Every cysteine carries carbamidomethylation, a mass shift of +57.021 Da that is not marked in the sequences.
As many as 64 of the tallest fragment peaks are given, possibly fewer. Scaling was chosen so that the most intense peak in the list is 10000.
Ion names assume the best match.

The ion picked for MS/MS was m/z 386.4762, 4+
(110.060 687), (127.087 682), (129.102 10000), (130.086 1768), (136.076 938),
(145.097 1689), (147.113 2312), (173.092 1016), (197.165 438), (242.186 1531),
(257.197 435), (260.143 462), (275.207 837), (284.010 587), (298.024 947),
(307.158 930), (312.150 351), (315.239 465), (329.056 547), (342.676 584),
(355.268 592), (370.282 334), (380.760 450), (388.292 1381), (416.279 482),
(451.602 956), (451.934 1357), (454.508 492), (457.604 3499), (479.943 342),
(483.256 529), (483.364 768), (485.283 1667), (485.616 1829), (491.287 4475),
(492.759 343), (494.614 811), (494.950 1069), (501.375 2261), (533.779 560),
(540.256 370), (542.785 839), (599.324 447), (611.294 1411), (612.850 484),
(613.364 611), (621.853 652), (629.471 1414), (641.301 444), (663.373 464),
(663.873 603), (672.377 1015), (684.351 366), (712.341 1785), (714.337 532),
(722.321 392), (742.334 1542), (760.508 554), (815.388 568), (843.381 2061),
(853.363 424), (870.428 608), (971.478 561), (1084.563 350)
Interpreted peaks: 129.102 (y1-H2O); 130.086 (y1-NH3); 136.076 (immonium Y); 145.097 (a2); 147.113 (y1); 173.092 (b2); 257.197 (y2-H2O); 275.207 (y2); 315.239 (y5²⁺); 355.268 (int. KIL); 370.282 (y3-H2O); 380.760 (y6²⁺); 388.292 (y3); 416.279 (y7²⁺); 457.604 (y11³⁺); 483.364 (y4-H2O); 491.287 (y12³⁺); 501.375 (y4); 540.256 (int. GRYY); 629.471 (y5); 684.351 (a6); 712.341 (b6); 760.508 (y6)
Best hit: ATGRYYAMKILKK
Confidence: 99%
Modified residues: none | Elemental formula: C71H119N19O17S | Explained intensity: 55% | Bonds covered: 9 of 12 | Protein's organism: Homo sapiens | Neutral mass: 1541.876 Da

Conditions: The biological material was derived from Homo sapiens. Proteolysis: trypsin. MS/MS fragmentation: HCD.